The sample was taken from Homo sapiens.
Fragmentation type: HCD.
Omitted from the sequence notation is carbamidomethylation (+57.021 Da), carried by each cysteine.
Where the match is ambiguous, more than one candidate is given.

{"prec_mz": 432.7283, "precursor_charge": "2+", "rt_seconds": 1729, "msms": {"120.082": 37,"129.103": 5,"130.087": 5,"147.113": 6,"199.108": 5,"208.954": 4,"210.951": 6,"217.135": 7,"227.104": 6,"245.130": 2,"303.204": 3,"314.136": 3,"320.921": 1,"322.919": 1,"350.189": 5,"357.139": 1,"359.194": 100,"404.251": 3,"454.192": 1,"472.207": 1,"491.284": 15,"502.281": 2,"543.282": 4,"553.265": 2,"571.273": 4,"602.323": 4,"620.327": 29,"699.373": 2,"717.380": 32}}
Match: FPESTGVK (prob. 99%)
Modifications: none; Molecular formula: C39H61N9O13; Theoretical neutral mass: 863.4389 Da; Error: +3.7 ppm; Intensity explained: 91%; Protein: Alpha- and gamma-adaptin-binding protein p34 (AAGAB, Q6PD74); Location: 153-160; Organism: Homo sapiens; Stretches of unproven order: G6-V7
Fragment annotation: 147.113 (y1), 303.204 (y3), 404.251 (y4), 491.284 (y5), 620.327 (y6), 717.380 (y7), 359.194 (y7^2+), 245.130 (b2), 129.103 (y1-H2O), 130.087 (y1-NH3), 699.373 (y7-H2O), 350.189 (y7-H2O^2+), 217.135 (a2), 199.108 (int. PE-CO), 227.104 (int. PE), 314.136 (int. PES), 472.207 (int. PESTG), 571.273 (int. PESTGV), 120.082 (Imm-F)